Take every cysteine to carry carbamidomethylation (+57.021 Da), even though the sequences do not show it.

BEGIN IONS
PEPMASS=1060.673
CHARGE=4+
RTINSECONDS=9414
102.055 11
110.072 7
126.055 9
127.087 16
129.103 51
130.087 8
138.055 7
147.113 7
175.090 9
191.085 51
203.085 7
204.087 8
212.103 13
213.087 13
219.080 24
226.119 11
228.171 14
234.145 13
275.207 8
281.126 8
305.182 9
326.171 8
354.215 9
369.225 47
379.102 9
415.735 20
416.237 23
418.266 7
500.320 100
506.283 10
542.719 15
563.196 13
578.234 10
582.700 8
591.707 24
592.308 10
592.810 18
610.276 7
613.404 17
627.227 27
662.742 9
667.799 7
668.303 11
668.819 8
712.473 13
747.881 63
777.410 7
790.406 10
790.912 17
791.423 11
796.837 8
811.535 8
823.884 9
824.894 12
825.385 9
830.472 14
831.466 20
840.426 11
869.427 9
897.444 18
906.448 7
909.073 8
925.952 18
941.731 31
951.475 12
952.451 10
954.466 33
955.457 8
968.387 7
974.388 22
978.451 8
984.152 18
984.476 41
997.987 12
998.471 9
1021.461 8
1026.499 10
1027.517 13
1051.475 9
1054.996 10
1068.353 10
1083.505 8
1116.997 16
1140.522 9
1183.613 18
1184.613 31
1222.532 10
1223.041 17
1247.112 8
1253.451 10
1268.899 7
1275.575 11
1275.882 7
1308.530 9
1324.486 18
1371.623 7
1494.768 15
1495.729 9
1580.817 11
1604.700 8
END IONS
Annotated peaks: 147.11: y1 | 275.21: y2 | 500.32: y4 | 613.40: y5 | 712.47: y6 | 811.54: y7 | 952.45: y17^2 | 1308.53: y33^3 | 219.08: b2 | 129.10: y1-H2O | 130.09: y1-NH3 | 1051.48: y19-H3PO4^2 | 1117.00: y20-H3PO4^2 | 978.45: b9-NH3 | 1222.53: b11-NH3 | 191.09: a2 | 102.06: Imm-E
Plausible peptides:
1. M[+15.9949]APPPKEVEEDS[+79.9663]EDEEMS[+79.9663]EDEEDDSSGEEVVIPQKK picked at isotope +1, 0.45
2. MAPPPKEVEEDS[+79.9663]EDEEM[+15.9949]S[+79.9663]EDEEDDSSGEEVVIPQKK picked at isotope +1, 0.25
3. M[+15.9949]APPPKEVEEDS[+79.9663]EDEEMSEDEEDDS[+79.9663]SGEEVVIPQKK picked at isotope +1, 0.10
4. M[+15.9949]APPPKEVEEDS[+79.9663]EDEEMSEDEEDDSS[+79.9663]GEEVVIPQKK picked at isotope +1, 0.10
Same sequence; the site is what is uncertain.
Source protein: Nucleolin (NCL, P19338); Location: 17-52; Measured neutral mass: 4238.663 Da (M+1 peak)

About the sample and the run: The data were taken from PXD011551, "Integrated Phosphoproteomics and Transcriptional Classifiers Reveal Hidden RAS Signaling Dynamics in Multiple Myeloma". The sample originates from Homo sapiens. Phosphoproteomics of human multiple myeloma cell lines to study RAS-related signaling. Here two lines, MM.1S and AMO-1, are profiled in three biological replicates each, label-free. Protease: trypsin. Setup: Q Exactive Plus, HCD.